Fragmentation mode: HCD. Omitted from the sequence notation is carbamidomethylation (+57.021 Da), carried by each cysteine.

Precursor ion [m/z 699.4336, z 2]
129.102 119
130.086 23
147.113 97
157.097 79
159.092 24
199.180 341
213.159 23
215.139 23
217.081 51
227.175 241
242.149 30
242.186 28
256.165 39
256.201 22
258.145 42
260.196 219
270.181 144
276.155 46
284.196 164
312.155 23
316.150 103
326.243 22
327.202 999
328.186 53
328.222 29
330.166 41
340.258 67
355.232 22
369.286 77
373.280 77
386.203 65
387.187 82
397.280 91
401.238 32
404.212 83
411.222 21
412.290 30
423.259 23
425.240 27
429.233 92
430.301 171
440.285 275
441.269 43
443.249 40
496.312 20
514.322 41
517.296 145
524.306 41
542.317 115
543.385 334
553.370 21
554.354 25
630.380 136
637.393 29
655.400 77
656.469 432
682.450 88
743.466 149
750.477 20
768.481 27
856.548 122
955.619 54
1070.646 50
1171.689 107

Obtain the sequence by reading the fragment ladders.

Precursor neutral mass is 1396.853 Da (m/z 699.4336, charge state 2+).

y series (read from the C-terminus; start 19.018, water plus a proton):
y1 147.113: +128.095 = K
y2 276.155: +129.042 = E
y3 404.212: +128.057 = Q
y4 517.296: +113.084 = L/I
y5 630.380: +113.084 = L/I
y6 743.466: +113.086 = L/I
y7 856.548: +113.082 = L/I
y8 955.619: +99.071 = V
y9 1070.646: +115.027 = D
y10 1171.689: +101.043 = T
From the final y ion to the whole peptide (MH+): 226.17 = maybe L/I + L/I

b ladder, starting at 1.007 for a proton, read from the N-terminus:
b2 227.175: +226.168 = maybe L/I + L/I
b3 328.222: +101.047 = T
b4 443.249: +115.027 = D
b5 542.317: +99.068 = V
b6 655.400: +113.083 = L/I
b7 768.481: +113.081 = L/I

So far the sequence reads (226.168 Da)TDVLLLLQEK, with masses in place of the unread parts. L is written for L/I.

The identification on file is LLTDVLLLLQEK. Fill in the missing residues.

The gap of 226.168 is LL, calculated 226.168.
The peptide's calculated mass is 1396.854 Da.

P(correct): 99%
Annotated peaks: 147.11 y1, 276.16 y2, 404.21 y3, 517.30 y4, 630.38 y5, 743.47 y6, 856.55 y7, 955.62 y8, 1070.65 y9, 1171.69 y10, 227.18 b2, 328.22 b3, 443.25 b4, 542.32 b5, 655.40 b6, 768.48 b7, 129.10 y1-H2O, 130.09 y1-NH3, 258.15 y2-H2O, 386.20 y3-H2O, 387.19 y3-NH3, 425.24 b4-H2O, 524.31 b5-H2O, 637.39 b6-H2O, 750.48 b7-H2O, 199.18 a2, 514.32 a5, 312.16 int LTD-H2O, 316.15 int TDV, 326.24 int VLL, 328.19 int DVL, 330.17 int LTD, 340.26 int LLL, 355.23 int LLQ, 429.23 int LTDV, 441.27 int DVLL